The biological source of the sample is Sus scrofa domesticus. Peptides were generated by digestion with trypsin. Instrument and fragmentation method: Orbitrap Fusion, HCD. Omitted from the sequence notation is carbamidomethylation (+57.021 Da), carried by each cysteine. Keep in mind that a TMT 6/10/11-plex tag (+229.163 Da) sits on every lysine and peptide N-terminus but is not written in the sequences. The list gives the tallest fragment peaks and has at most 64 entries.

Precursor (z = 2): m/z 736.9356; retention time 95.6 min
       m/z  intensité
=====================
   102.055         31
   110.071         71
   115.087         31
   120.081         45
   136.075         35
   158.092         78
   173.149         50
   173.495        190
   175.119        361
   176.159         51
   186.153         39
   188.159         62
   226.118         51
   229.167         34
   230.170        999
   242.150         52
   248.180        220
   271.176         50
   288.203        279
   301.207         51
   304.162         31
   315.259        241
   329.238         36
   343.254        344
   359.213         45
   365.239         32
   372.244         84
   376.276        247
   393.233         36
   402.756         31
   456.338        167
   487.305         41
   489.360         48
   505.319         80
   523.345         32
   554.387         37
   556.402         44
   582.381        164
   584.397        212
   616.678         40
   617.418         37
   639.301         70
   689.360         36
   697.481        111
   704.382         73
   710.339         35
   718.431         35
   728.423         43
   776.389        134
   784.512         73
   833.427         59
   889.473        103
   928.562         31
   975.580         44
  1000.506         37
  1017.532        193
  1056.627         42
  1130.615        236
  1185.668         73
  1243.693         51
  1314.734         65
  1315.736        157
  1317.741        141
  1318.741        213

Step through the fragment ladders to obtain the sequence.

Since the precursor at m/z 736.9356 has charge 2+, its neutral mass is 1471.857 Da.

Take water plus a proton (19.018) as the start and read the y series from the C-terminus:
y1 175.119: +156.101 = R
y2 288.203: +113.084 = L/I
y ion 689.360: +401.157 = unidentified residues
y ion 776.389: +87.029 = S
y ion 889.473: +113.084 = L/I
y ion 1017.532: +128.059 = Q
y ion 1130.615: +113.083 = L/I
MH+ exceeds the last y ion by 342.25, corresponding to L/I with the terminal +229.16

b ions in order from the N-terminus, measured from a proton (1.007):
b1 343.254: +342.247 = L/I with the terminal +229.16
b2 456.338: +113.084 = L/I
b3 584.397: +128.059 = Q
b4 697.481: +113.084 = L/I
b5 784.512: +87.031 = S
b7 928.562: +144.050 = a gap (could be G + S, in either order)
b8 1056.627: +128.065 = Q
b9 1185.668: +129.041 = E
From the end of the b ladder to the whole peptide (MH+, less water): 269.19 = a gap (could be L/I + R, in either order)

What the steps support is LLQLS[gap 144.050]QELR; they leave the rest open. Leu and Ile weigh the same, so both are written L.

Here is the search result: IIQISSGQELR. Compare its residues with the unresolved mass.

SG weighs 144.053, for the gap of 144.050.
The whole peptide comes to 1471.856 Da, against 1471.857 measured.

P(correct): 99%
Fragment matches:
m/z 175.12: y1
m/z 288.20: y2
m/z 689.36: y6
m/z 776.39: y7
m/z 889.47: y8
m/z 1017.53: y9
m/z 1130.62: y10
m/z 343.25: b1
m/z 456.34: b2
m/z 584.40: b3
m/z 697.48: b4
m/z 784.51: b5
m/z 928.56: b7
m/z 1056.63: b8
m/z 1185.67: b9
m/z 158.09: y1-NH3
m/z 271.18: y2-NH3
m/z 1000.51: y9-NH3
m/z 315.26: a1
m/z 556.40: a3
m/z 728.42: parent-NH3++
m/z 242.15: internal IQ
m/z 102.06: imm. E
m/z 230.17: whole tag